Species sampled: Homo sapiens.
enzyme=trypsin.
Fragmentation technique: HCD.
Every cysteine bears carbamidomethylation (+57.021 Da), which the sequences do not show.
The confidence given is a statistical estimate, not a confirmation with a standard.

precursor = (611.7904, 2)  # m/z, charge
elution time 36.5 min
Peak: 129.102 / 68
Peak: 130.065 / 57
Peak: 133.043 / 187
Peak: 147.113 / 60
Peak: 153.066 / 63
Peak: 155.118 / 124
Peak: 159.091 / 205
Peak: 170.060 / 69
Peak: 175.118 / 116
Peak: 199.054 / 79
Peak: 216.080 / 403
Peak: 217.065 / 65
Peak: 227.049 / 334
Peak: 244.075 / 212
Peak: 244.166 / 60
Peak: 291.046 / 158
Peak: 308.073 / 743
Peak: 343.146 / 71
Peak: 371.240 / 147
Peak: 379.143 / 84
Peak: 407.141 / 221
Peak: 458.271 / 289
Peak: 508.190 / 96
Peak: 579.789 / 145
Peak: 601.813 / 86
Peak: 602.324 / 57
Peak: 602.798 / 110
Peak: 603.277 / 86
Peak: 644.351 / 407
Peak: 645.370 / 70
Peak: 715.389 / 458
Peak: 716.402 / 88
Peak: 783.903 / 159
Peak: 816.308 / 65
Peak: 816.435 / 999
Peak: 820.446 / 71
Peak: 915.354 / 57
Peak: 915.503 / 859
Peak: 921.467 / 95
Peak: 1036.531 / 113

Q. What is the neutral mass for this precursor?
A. The m/z less the proton mass (1.00728), all multiplied by 2, is 1221.566 Da.

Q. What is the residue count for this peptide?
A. Residue count: 10.

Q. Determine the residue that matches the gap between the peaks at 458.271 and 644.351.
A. The interval measures 186.080 and matches tryptophan (W), residue mass 186.079.

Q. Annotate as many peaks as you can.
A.
175.118: y1
371.240: y3
458.271: y4
644.351: y5
715.389: y6
816.435: y7
915.503: y8
308.073: b2
407.141: b3
508.190: b4
244.075: b2-CH4SO
133.043: a1
379.143: a3
579.789: prec-CH4SO^2
603.277: prec-NH3^2
159.091: imm. W

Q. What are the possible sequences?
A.
- CM[Oxidation]VTAWSPVR, probability 0.99